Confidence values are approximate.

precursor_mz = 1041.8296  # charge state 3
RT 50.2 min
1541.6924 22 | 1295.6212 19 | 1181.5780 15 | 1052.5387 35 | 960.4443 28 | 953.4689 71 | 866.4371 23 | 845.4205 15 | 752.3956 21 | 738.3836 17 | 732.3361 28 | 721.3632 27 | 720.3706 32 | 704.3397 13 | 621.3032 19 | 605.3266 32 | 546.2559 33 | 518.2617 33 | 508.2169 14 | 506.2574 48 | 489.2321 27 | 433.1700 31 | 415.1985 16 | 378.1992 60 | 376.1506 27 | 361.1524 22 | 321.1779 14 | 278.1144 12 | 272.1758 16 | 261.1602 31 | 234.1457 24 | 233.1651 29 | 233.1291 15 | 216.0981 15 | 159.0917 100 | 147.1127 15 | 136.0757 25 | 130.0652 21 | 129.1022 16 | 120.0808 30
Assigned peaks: 147.1127: y1 +K; 234.1457: y2 +S; 321.1779: y3 +S; 378.1992: y4 +G; 506.2574: y5 +Q; 605.3266: y6 +V; 752.3956: y7 +F; 866.4371: y8 +N; 953.4689: y9 +S; 1052.5387: y10 +V; 1181.5780: y11 +E; 1295.6212: y12 +N; 1541.6924: y14 +DM; 261.1602: b2 +LF; 738.3836: b6; 129.1022: y1-H2O; 489.2321: y5-NH3; 518.2617: y10-NH3++; 621.3032: b5-H2O; 720.3706: b6-H2O; 721.3632: b6-NH3; 233.1651: a2; 216.0981: internal NT; 278.1144: internal YN; 376.1506: internal PYD; 415.1985: internal WID; 433.1700: internal PYDG; 546.2559: internal PYDGI; 732.3361: internal PYDGIW; 120.0808: imm. F; 136.0757: imm. Y; 159.0917: imm. W
Sequence: LFYNTVPYDGIWIDMNEVSNFVQGSSK
Posterior probability: 0.99
Mods: none | Molecular formula: C143H207N33O44S | Theoretical neutral mass: 3122.4695 Da | Precursor mass error: -0.8 ppm | Share of listed intensity explained: 87% | Cleavages seen: 15 of 26 | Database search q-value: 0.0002 | Protein match: alpha-glucosidase (SI, A0A8V0X7U5) | Protein positions: 473-499 | Protein's organism: Gallus gallus | Observed mass: 3122.467 Da

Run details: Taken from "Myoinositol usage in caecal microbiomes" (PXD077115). This sample is of Gallus gallus origin. The digestion used trypsin. Instrument and fragmentation method: Q Exactive HF, HCD.